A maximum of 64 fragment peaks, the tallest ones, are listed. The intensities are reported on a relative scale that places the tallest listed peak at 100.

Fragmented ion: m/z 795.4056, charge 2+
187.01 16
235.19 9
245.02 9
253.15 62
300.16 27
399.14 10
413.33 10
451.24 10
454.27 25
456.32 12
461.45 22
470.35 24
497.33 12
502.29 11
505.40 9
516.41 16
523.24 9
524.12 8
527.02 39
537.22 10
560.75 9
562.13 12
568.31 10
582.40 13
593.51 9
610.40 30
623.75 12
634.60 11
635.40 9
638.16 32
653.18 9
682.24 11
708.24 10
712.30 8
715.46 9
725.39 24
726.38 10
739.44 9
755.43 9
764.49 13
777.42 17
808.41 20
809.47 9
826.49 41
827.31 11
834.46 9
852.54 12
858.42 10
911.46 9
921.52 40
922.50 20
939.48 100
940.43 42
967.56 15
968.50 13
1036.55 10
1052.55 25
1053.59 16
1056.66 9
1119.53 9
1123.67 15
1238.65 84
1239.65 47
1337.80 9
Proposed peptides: {"SPSPQLDTILADVYA": "99%"}
Modified residues: none
Chemical formula: C71H112N16O25
Error: -1.1 ppm
Order taken from the database: S1-Q5, Y14-A15
Fragment assignments: y2-H2O = 235.19, y2 = 253.15, b5 = 497.33, a6 = 582.40, b6 = 610.40, b7 = 725.39, b7 13C = 726.38, y7 = 764.49, b8-H2O = 808.41, b8-H2O 13C = 809.47, b8 = 826.49, b8 13C = 827.31, b9-H2O = 921.52, b9 = 939.48, b9 13C = 940.43, b10 = 1052.55, b10 13C = 1053.59, b11 = 1123.67, b12 = 1238.65, b12 13C = 1239.65, b13 = 1337.80

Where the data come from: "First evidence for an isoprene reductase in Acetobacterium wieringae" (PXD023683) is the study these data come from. Peptides were generated by digestion with trypsin. The peptide ions were fragmented by HCD; the mass spectrometer was Orbitrap Fusion Lumos. Fragment tolerance: 0.5 m/z.